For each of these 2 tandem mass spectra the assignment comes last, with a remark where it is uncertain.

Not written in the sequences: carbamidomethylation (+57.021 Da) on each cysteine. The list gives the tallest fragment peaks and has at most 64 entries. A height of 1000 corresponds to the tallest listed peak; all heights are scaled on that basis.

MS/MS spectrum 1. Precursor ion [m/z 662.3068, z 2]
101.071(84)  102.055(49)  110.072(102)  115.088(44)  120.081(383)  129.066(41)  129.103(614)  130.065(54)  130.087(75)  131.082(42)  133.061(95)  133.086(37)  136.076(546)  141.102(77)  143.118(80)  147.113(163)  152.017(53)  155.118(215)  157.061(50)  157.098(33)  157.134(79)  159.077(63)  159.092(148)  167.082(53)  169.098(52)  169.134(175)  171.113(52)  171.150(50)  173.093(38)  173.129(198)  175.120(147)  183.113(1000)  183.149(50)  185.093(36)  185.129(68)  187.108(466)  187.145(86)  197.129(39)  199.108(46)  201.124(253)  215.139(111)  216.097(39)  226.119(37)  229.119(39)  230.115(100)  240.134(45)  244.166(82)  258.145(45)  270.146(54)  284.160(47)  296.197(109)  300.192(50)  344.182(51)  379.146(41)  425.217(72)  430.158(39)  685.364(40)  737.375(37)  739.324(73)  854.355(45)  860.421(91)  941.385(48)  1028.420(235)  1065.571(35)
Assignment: unknown
Observed mass: 1322.599 Da

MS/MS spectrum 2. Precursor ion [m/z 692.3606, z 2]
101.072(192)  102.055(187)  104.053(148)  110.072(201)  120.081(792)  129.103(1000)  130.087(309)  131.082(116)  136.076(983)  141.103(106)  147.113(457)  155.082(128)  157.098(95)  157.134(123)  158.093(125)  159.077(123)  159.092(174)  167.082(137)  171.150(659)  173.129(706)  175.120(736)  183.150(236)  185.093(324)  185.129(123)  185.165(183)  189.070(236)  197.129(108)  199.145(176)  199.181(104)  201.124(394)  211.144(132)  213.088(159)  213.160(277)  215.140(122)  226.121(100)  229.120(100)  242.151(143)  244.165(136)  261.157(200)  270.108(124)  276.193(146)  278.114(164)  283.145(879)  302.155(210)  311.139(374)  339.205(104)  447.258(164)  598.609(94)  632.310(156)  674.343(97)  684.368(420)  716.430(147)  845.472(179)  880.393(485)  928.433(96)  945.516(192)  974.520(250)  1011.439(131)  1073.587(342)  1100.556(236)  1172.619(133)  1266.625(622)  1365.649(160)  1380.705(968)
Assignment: YFVEETVEVIR [85%]
Chemical formula: C64H98N14O20
Calculated monoisotopic mass: 1382.7082 Da
Matched intensity: 28%
Bond coverage: 5 of 10
Observed mass: 1382.707 Da
Order not fixed by the main ion series: Y1-F2, T6-I10
Fragment assignments:
101.072(192)(none)  102.055(187)(imm. E)  104.053(148)(none)  110.072(201)(none)  120.081(792)(imm. F)  129.103(1000)(none)  130.087(309)(none)  131.082(116)(none)  136.076(983)(imm. Y)  141.103(106)(none)  147.113(457)(none)  155.082(128)(none)  157.098(95)(none)  157.134(123)(none)  158.093(125)(y1-17)  159.077(123)(none)  159.092(174)(none)  167.082(137)(none)  171.150(659)(none)  173.129(706)(none)  175.120(736)(y1)  183.150(236)(none)  185.093(324)(none)  185.129(123)(none)  185.165(183)(none)  189.070(236)(none)  197.129(108)(none)  199.145(176)(none)  199.181(104)(none)  201.124(394)(none)  211.144(132)(none)  213.088(159)(none)  213.160(277)(none)  215.140(122)(none)  226.121(100)(none)  229.120(100)(none)  242.151(143)(none)  244.165(136)(none)  261.157(200)(none)  270.108(124)(none)  276.193(146)(none)  278.114(164)(none)  283.145(879)(a2)  302.155(210)(none)  311.139(374)(b2)  339.205(104)(none)  447.258(164)(none)  598.609(94)(none)  632.310(156)(none)  674.343(97)(none)  684.368(420)(none)  716.430(147)(y6)  845.472(179)(y7)  880.393(485)(none)  928.433(96)(none)  945.516(192)(none)  974.520(250)(y8)  1011.439(131)(none)  1073.587(342)(y9)  1100.556(236)(none)  1172.619(133)(none)  1266.625(622)(none)  1365.649(160)(none)  1380.705(968)(none)

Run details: The sample originates from Homo sapiens. The study maps chromatin-bound STAG1 (SA1) interaction partners in HCT116 cells with and without acute auxin-induced RAD21 (cohesin) degradation. SA1 immunoprecipitations from untreated, auxin-treated, control siRNA and SA1 siRNA cells, plus IgG mock pulldowns, were compared by label-free quantification in three biological replicates. The protease here was trypsin. Spectrometer: Q Exactive. Multiply charged fragments may be listed at their singly charged m/z, since the data were charge-deconvoluted.